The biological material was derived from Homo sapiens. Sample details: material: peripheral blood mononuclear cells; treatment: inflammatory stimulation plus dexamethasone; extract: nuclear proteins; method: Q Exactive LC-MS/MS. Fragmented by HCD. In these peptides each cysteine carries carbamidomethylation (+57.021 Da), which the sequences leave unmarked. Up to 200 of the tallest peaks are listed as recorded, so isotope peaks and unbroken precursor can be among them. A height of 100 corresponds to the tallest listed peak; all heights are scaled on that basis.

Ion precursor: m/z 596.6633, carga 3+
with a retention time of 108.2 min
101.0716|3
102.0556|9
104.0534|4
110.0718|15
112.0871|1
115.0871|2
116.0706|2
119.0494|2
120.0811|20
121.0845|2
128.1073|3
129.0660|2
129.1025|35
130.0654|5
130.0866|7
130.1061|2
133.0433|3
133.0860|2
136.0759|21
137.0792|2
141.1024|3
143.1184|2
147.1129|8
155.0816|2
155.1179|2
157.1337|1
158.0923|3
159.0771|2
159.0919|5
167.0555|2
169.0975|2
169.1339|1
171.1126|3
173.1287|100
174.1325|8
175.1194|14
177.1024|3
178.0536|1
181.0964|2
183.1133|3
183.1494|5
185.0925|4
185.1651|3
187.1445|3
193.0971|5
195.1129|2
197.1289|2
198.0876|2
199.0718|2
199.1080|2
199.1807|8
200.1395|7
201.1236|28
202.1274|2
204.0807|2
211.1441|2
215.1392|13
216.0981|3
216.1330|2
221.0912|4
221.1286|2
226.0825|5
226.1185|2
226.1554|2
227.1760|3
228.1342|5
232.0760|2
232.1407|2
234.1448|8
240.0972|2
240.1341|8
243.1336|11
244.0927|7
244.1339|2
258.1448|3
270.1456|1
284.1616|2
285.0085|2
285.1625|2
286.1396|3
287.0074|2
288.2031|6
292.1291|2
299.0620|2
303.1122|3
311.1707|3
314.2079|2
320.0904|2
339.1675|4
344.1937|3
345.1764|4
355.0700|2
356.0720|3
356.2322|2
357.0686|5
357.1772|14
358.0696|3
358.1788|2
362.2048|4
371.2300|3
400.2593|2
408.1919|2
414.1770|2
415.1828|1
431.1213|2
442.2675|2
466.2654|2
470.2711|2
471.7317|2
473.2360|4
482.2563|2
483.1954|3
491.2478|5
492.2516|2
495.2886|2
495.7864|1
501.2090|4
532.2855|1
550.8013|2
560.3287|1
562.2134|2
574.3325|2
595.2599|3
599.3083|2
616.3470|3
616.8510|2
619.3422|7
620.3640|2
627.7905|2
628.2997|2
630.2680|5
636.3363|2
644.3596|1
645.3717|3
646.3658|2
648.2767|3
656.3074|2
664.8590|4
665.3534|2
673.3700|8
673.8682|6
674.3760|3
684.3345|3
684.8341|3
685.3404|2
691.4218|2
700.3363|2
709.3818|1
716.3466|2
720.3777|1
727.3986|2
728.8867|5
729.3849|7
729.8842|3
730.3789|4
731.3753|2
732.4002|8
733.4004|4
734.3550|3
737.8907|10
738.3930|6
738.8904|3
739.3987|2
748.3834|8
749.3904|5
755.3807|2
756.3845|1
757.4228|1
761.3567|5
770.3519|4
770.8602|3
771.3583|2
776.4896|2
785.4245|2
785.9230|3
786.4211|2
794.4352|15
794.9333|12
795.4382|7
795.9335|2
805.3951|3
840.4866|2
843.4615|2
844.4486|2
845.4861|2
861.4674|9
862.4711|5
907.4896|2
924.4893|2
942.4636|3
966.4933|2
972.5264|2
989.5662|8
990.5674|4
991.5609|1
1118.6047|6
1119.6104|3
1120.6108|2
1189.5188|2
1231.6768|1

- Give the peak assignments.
  Imm-Q (101.07), Imm-E (102.06), y1-H2O (129.10), y1-NH3 (130.09), y1-H2O isotope (130.11), y1 (147.11), a2 (173.13), a2 isotope (174.13), b2-H2O (183.11), int(QS-H2O) (198.09), int(LL-CO) (199.18), int(NL-CO) (200.14), b2 (201.12), b2 isotope (202.13), int(LE-CO) (215.14), int(QS) (216.10), y2-H2O (216.13), int(EN-H2O) (226.08), int(LL) (227.18), int(NL) (228.13), y2 (234.14), int(EK-H2O) (240.13), int(LE) (243.13), int(EN) (244.09), int(EK) (258.14), b3 (314.21), int(LEN-H2O) (339.17), y3-H2O (344.19), y3-NH3 (345.18), int(LEN) (357.18), int(LEN) isotope (358.18), y3 (362.20), int(LEK) (371.23), y4-H2O (473.24), y4 (491.25), y4 isotope (492.25), y8++ (495.29), y8++ isotope (495.79), y9-H2O++ (550.80), y10++ (616.35), y10++ isotope (616.85), y5 (619.34), y11-NH3++ (664.86), y11++ (673.37), y11++ isotope (673.87), y11++ 2nd isotope (674.38), y12-H2O++ (728.89), y12-NH3++ (729.38), y12-NH3++ isotope (729.88), y6-H2O (730.38), y12++ (737.89), y12++ isotope (738.39), y12++ 2nd isotope (738.89), y12++ 3rd isotope (739.40), y6 (748.38), y6 isotope (749.39), y13-H2O++ (785.42), y13-NH3++ (785.92), y13-NH3++ isotope (786.42), y13++ (794.44), y13++ isotope (794.93), y13++ 2nd isotope (795.44), y13++ 3rd isotope (795.93), y7-H2O (843.46), y7-NH3 (844.45), y7 (861.47), y7 isotope (862.47), y8 (989.57), y8 isotope (990.57), y9 (1118.60), y9 isotope (1119.61), y9 2nd isotope (1120.61)

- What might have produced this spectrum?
  1. SLLENLEKIEKEQSK, confident

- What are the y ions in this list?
  y1, y2, y3, y4, y5, y6, y7, y8, y9, y10, y11, y12 and y13.